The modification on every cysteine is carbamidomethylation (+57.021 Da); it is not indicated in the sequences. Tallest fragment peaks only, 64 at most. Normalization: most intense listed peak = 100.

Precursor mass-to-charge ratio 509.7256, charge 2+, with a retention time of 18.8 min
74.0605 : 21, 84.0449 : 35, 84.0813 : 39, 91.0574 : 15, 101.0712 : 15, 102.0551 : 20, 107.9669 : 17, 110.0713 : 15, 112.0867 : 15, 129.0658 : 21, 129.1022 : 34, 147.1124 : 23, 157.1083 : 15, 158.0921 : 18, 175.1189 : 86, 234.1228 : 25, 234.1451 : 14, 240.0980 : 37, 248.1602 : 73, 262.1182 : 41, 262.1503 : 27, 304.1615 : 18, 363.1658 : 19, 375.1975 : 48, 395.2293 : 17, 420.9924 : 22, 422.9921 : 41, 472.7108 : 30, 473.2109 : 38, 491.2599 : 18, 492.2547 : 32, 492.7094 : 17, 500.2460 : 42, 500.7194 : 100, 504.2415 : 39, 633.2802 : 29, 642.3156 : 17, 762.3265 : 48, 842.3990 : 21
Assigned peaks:
175.1189	y1
304.1615	y2
375.1975	y3
504.2415	y4
633.2802	y5
762.3265	y6
157.1083	y1-H2O
158.0921	y1-NH3
240.0980	b2-NH3
101.0712	a1
500.7194	precursor-H2O²⁺
84.0449	imm E-H2O
102.0551	imm E
112.0867	imm R-NH3
Matches:
  QQEEEAER (very strong)
Modified residues: none | Elemental formula: C39H63N13O19 | Calculated mass: 1017.4363 Da | Backbone bonds with an ion: 6 of 7 | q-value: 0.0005 | Protein: Unconventional myosin-VI (MYO6, Q9UM54) | Measured neutral mass: 1017.437 Da | Order not shown by the fragments: none

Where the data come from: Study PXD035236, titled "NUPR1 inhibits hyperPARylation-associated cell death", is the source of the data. The sample derives from Homo sapiens. The proteins were cleaved with trypsin. Note that the data were acquired on Q Exactive Plus with HCD fragmentation.